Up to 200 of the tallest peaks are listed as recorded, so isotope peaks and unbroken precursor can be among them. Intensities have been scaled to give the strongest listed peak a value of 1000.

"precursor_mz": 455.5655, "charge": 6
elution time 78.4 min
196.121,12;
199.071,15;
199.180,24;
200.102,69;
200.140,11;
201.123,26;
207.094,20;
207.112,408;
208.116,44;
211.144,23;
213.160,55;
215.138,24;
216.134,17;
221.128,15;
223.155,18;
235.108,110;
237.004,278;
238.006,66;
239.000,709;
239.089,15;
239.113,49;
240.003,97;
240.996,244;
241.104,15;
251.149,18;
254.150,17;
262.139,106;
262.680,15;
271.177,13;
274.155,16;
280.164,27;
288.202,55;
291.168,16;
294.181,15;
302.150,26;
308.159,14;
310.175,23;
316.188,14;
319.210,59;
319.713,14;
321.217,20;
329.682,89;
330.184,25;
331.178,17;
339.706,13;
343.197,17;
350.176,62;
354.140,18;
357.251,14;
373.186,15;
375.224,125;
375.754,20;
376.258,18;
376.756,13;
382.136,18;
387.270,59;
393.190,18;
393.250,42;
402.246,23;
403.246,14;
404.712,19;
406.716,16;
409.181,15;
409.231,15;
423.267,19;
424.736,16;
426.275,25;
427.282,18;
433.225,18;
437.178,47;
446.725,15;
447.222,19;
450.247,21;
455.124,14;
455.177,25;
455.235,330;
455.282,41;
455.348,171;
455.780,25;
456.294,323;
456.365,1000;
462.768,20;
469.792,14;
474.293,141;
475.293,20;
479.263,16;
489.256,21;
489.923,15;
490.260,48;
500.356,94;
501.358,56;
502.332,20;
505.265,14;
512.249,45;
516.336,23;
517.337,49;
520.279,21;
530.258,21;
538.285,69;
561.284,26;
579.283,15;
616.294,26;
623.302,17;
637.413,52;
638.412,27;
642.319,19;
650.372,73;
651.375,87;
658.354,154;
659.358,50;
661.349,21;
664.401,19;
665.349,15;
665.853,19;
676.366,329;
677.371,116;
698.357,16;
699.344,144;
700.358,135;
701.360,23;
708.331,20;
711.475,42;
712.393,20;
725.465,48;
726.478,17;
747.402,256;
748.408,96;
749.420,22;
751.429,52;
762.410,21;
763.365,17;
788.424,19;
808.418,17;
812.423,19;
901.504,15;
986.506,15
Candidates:
  AQSKPHVGDENVHHYQLHIDLYK (90%)
Molecular formula: C122H182N36O36
Monoisotopic mass: 2727.3517 Da
Precursor error: -0.9 ppm
Cleavages seen: 7 of 22
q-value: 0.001
Source protein: Co-chaperone protein SBA1 (SBA1, P28707)
Location: 51-73
Neutral mass: 2727.349 Da
Residues whose order the peaks leave open: A1-Q2, S3-H13, H14-Q16, D20-L21, Y22-K23
Peak annotations:
651.375: y5
200.102: b2
538.285: y4
310.175: y2
520.279: y4-18
788.424: y6
665.853: y10(2+) 13C
665.349: y10(2+)
901.504: y7

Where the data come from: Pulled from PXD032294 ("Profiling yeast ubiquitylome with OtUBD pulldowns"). Source organism: Saccharomyces cerevisiae. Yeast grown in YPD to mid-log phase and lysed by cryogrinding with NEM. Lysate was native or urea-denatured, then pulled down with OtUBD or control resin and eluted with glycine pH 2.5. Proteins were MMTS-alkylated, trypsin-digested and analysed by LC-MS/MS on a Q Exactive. Recorded for this sample: material: whole cell lysate, affinity pulldown eluate; medium: YPD; time: mid-exponential phase. Enzyme: trypsin. Mass spectrometer used: Q Exactive.